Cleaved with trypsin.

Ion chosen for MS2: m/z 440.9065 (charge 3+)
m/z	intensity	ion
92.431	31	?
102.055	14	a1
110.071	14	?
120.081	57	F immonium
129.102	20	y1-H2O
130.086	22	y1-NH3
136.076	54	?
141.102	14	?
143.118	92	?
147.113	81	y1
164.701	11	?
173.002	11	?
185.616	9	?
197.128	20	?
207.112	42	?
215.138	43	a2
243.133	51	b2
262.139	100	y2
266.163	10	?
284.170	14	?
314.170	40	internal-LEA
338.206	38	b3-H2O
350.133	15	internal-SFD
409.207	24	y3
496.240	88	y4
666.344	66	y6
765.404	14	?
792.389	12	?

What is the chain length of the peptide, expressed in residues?
Its length is 12 residues.

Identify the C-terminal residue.
Residue: lysine (K).

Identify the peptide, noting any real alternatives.
EILEAVGISFDK
Match confidence: almost certain, 99%
Other candidates: nothing close

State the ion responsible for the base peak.
That's y2 at m/z 262.139, in other words the last 2 residues (DK), charge 1+.

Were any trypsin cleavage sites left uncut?
None.